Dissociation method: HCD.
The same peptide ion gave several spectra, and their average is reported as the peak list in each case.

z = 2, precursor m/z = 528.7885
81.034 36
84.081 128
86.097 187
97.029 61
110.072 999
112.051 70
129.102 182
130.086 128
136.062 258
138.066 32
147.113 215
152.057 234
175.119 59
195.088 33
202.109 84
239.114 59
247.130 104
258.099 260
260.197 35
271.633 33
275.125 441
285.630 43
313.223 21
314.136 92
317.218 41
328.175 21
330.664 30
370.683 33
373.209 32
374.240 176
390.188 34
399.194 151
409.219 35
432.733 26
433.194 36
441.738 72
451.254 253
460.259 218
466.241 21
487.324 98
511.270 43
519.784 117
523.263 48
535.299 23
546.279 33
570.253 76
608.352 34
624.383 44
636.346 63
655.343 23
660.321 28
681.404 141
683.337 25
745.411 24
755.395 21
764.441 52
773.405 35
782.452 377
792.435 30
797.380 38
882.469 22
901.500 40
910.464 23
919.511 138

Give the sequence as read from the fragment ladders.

The neutral mass of the precursor (m/z 528.7885, 2+) is 1055.562 Da.

Reading the y ions from the C-terminus, with water plus a proton (19.018) as the start:
y1 147.113: +128.095 = K
y2 260.197: +113.084 = L/I
y3 317.218: +57.021 = G
y4 374.240: +57.022 = G
y5 487.324: +113.084 = L/I
y6 624.383: +137.059 = H
y7 681.404: +57.021 = G
y8 782.452: +101.048 = T
y9 919.511: +137.059 = H
MH+ exceeds the last y ion by 137.06, corresponding to H

Stepping through the b ions from the N-terminus, beginning from a proton (1.007):
b2 275.125: +274.118 = possibly H + H
b4 433.194: +158.069 = possibly A + S, or G + T (order not shown)
b5 570.253: +137.059 = H
b6 683.337: +113.084 = L/I
b(n) 797.380: +114.043 = possibly N, or G + G
b(n) 910.464: +113.084 = L/I
From: last b ion; to: whole peptide (MH+ - H2O); difference: 128.10 = K

Record: peptide HHTGHIGGIK, matched; mass 1055.562 Da, calculated. Telling L from I takes more than these masses.

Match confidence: confident, 99%
Ions assigned: 110.072 -> imm(H), 275.125 -> b(2)+, 782.452 -> y(8)+, 451.254 -> y(9)-H2O++, 460.259 -> y(9)++, 147.113 -> y(1)+, 86.097 -> imm(L/I), 129.102 -> y(1)-H2O+, 374.240 -> y(4)+, 399.194 -> b(8)++, 681.404 -> y(7)+, 919.511 -> y(9)+, 130.086 -> y(1)-NH3+, 84.081 -> imm(K-NH3), 519.784 -> parent-H2O++, 247.130 -> a(2)+, 487.324 -> y(5)+, 570.253 -> b(5)+, 239.114 -> HT internal, 764.441 -> y(8)-H2O+, 624.383 -> y(6)+, 285.630 -> b(5)++, 317.218 -> y(3)+, 901.500 -> y(9)-H2O+, 797.380 -> b(8)+, 433.194 -> b(4)+, 260.197 -> y(2)+, 409.219 -> TGHI internal, 390.188 -> b(8)-H2O++, 195.088 -> GH internal, 370.683 -> b(7)++, 683.337 -> b(6)+, 655.343 -> a(6)+, 910.464 -> b(9)+, 882.469 -> a(9)+